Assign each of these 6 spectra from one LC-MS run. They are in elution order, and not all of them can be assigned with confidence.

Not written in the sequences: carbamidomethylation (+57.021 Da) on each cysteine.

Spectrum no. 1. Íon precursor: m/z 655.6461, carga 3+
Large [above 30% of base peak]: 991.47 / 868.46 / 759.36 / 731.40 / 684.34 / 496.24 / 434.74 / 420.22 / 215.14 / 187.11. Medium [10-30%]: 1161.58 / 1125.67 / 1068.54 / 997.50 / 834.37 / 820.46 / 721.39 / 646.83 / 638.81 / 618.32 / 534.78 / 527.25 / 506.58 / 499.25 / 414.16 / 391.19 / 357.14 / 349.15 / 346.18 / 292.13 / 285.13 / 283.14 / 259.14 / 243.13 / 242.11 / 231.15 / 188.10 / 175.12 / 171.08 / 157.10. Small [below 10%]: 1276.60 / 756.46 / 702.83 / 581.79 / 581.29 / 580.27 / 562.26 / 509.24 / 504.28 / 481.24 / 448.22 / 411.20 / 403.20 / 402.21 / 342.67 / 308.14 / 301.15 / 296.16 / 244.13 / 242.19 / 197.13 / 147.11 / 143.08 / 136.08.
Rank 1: none found

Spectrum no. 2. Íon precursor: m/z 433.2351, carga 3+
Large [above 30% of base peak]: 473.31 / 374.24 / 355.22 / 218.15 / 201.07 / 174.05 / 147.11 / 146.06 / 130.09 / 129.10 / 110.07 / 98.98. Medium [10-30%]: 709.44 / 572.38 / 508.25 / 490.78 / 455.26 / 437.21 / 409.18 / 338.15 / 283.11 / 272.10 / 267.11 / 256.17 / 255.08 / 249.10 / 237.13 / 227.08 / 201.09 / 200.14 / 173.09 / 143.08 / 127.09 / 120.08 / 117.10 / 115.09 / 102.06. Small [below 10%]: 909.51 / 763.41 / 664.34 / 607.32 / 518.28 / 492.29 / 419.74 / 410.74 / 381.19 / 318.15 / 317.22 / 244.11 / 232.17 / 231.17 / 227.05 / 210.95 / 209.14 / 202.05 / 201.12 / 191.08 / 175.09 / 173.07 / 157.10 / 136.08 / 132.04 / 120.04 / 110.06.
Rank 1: no confident match

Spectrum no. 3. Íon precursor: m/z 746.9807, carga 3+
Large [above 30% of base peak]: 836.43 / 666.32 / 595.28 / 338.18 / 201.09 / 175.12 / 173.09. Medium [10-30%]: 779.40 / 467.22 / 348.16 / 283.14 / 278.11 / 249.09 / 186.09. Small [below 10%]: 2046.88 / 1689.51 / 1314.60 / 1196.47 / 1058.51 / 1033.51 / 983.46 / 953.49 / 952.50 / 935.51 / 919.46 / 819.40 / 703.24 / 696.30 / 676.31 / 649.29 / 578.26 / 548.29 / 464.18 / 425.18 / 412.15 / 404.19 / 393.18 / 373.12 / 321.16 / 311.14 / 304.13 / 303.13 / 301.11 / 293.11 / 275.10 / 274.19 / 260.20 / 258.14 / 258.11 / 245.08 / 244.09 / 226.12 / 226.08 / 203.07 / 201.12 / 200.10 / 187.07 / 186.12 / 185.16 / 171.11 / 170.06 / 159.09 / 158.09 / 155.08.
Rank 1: AEFYNADSDENM(+15.99)GLAQEYR - almost certain
Modified residues: oxidation on M12; Bonds covered: 11 of 18
Ions assigned: {"175.12": "y1+", "338.18": "y2+", "467.22": "y3+", "595.28": "y4+", "666.32": "y5+", "779.40": "y6+", "836.43": "y7+", "983.46": "y8+", "201.09": "b2+", "348.16": "b3+", "696.30": "b6+", "158.09": "y1-NH3+", "321.16": "y2-NH3+", "578.26": "y4-NH3+", "649.29": "y5-NH3+", "819.40": "y7-NH3+", "919.46": "y8-CH4SO+", "1033.51": "y9-CH4SO+", "173.09": "a2+", "171.11": "internal GL", "186.09": "internal NA", "187.07": "internal AD", "200.10": "internal AQ", "203.07": "internal DS", "226.08": "internal EN-H2O", "244.09": "internal EN", "245.08": "internal DE", "258.11": "internal QE", "275.10": "internal EY-H2O", "278.11": "internal YN", "283.14": "internal FY-CO", "293.11": "internal EY", "301.11": "internal NAD", "311.14": "internal FY", "425.18": "internal FYN", "464.18": "internal YNAD"}

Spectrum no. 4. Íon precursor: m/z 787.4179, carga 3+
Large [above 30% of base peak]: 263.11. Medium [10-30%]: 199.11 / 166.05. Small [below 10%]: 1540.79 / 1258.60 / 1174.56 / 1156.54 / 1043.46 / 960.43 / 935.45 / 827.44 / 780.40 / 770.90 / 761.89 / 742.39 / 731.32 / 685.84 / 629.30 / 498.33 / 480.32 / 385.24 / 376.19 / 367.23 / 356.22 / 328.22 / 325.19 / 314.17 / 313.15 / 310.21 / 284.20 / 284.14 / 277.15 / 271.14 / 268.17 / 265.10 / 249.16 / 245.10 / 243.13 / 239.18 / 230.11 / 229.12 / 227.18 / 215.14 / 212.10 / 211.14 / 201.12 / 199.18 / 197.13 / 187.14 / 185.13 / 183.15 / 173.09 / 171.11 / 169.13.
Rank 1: no confident match

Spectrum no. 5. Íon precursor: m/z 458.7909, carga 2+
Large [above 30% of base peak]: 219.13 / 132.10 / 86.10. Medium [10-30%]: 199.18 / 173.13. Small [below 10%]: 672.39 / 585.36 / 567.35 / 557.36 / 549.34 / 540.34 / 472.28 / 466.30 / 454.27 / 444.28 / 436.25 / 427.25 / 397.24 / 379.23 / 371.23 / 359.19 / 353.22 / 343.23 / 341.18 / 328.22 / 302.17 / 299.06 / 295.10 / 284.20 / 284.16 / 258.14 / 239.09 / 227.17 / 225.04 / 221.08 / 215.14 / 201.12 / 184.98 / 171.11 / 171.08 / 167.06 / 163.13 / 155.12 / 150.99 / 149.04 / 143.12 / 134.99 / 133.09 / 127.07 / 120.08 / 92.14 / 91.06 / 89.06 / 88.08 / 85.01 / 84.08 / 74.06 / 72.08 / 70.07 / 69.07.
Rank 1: ILTSLGISL - more likely than not
Ions assigned: {"132.10": "y1+", "219.13": "y2+", "227.17": "b2+", "328.22": "b3+", "585.36": "b6+", "201.12": "y2-H2O+", "371.23": "y4-H2O+", "672.39": "y7-H2O+", "397.24": "b4-H2O+", "567.35": "b6-H2O+", "199.18": "a2+", "557.36": "a6+", "143.12": "internal LG-CO", "171.11": "internal LG", "215.14": "internal LT", "258.14": "internal SLG", "284.16": "internal LTS-H2O", "284.20": "internal LGI", "302.17": "internal LTS", "359.19": "internal TSLG", "74.06": "imm(T)", "86.10": "imm(L/I)"}

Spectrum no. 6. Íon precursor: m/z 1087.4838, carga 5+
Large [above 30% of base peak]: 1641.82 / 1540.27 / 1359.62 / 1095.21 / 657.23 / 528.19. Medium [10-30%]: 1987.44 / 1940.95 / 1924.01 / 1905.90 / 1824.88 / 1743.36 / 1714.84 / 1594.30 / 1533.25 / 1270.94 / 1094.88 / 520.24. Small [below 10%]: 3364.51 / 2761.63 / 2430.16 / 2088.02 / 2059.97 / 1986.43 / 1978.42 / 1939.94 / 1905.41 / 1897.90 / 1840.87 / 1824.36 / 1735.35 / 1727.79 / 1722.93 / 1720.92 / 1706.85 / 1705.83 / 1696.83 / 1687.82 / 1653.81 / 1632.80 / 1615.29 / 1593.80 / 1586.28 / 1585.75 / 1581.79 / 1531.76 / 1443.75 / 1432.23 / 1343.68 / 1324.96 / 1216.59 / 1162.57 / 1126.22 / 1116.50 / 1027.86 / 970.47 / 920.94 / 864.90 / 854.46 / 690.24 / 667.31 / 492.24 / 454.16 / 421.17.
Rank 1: unknown

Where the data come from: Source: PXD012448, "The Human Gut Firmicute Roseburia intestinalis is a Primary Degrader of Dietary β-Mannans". Organism(s): Roseburia intestinalis L1-82. The sample: strain: L1-82; genome: PRJNA30005; medium: YCFA with 0.5% acetylated galactoglucomannan; time: mid-exponential phase. Proteins were subjected to digestion with trypsin. Acquisition details: instrument Q Exactive, fragmentation HCD.